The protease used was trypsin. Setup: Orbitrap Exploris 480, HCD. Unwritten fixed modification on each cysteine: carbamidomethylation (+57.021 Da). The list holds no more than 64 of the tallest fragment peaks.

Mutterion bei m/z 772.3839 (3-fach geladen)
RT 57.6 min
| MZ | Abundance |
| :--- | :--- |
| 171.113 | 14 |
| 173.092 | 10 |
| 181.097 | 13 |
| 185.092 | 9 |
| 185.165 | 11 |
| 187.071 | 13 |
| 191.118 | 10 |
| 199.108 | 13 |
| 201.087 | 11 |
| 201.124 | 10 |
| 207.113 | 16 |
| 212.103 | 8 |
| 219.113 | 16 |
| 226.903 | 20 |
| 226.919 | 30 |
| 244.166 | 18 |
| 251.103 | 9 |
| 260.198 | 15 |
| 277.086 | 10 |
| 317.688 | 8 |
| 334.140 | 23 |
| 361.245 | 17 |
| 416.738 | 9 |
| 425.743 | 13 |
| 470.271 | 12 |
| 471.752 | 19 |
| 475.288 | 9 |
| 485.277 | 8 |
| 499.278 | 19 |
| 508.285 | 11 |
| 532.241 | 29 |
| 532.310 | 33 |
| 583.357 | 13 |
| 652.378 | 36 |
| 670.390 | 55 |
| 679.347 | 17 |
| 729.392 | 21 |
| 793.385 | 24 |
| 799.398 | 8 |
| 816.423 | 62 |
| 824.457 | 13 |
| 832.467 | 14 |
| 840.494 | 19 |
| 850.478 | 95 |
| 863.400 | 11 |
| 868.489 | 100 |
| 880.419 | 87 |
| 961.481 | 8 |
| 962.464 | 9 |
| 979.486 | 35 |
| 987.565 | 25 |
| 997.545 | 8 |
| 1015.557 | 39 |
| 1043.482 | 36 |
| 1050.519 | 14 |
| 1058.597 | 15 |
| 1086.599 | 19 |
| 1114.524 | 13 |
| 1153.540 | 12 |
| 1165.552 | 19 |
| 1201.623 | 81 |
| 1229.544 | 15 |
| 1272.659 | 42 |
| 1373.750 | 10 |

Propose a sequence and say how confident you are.
1. EAIRISPTFADAYSNM[+15.9949]GNTLK (0.99)

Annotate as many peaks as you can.
m/z 260.198: y2
m/z 361.245: y3
m/z 475.288: y4
m/z 532.310: y5
m/z 679.347: y6
m/z 793.385: y7
m/z 880.419: y8
m/z 1043.482: y9
m/z 1114.524: y10
m/z 1229.544: y11
m/z 201.087: b2
m/z 470.271: b4
m/z 583.357: b5
m/z 670.390: b6
m/z 868.489: b8
m/z 1015.557: b9
m/z 508.285: b9++
m/z 1086.599: b10
m/z 1201.623: b11
m/z 1272.659: b12
m/z 729.392: y7-CH4SO
m/z 816.423: y8-CH4SO
m/z 863.400: y8-NH3
m/z 979.486: y9-CH4SO
m/z 1050.519: y10-CH4SO
m/z 1165.552: y11-CH4SO
m/z 652.378: b6-H2O
m/z 850.478: b8-H2O
m/z 425.743: b8-H2O++
m/z 997.545: b9-H2O
m/z 499.278: b9-H2O++
m/z 173.092: a2
m/z 840.494: a8
m/z 987.565: a9
m/z 1058.597: a10
m/z 171.113: PT-CO internal
m/z 181.097: PT-H2O internal
m/z 185.092: SP internal
m/z 187.071: AD internal
m/z 191.118: FA-CO internal
m/z 199.108: PT internal
m/z 201.124: IS internal
m/z 219.113: FA internal
m/z 251.103: YS internal
m/z 334.140: FAD internal
m/z 532.241: PTFAD internal

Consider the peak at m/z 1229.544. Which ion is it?
The ion y11 gives the peak at m/z 1229.544; it corresponds to the last 11 residues (DAYSNMGNTLK), charge 1+.